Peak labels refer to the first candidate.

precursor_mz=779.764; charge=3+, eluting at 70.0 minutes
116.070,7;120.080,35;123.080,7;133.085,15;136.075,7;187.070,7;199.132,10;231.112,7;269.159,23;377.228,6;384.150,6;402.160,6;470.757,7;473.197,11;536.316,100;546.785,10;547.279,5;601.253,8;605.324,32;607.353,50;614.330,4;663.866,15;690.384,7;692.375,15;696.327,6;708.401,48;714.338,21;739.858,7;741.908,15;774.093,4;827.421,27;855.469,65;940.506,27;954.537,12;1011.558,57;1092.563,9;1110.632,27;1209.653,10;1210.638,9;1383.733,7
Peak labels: 269.159 [y2 +HL]; 536.316 [y5 +PGL]; 607.353 [y6 +A]; 708.401 [y7 +T]; 855.469 [y8 +F]; 954.537 [y9 +V]; 1011.558 [y10 +G]; 1110.632 [y11 +V]; 187.070 [b2 +AD]; 402.160 [b4 +SQ]; 473.197 [b5 +A]; 601.253 [b6 +Q]; 714.338 [b7 +L]; 827.421 [b8 +L]; 940.506 [b9 +L]; 1383.733 [b14]; 690.384 [y7-H2O]; 384.150 [b4-H2O]; 696.327 [b7-H2O]; 774.093 [p-NH3³⁺]; 120.080 [immonium F]
Proposed peptide: ADSQAQLLLSTVVGVFTAPGLHL (99%)
Elemental formula: C106H173N27O32
Monoisotopic mass: 2336.2740 Da
Share of listed intensity explained: 74%
Bonds covered: 15 of 22
Protein's organism: Homo sapiens
Observed mass: 2336.270 Da

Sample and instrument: Sample species: Homo sapiens. The study characterizes chondroitin sulfate linkage and heavy-chain cross-linkage region glycopeptides of the inter-alpha-trypsin inhibitor complex (bikunin) from human plasma, urine and cerebrospinal fluid. Tryptic glycopeptides were enriched by strong anion exchange with stepwise NaCl elution, partially depolymerized with chondroitinase ABC, and analyzed by LC-MS/MS under varying HCD conditions, including sodium adduct analysis and beta elimination. Experimental condition: material: urine. Fragmentation mode: HCD.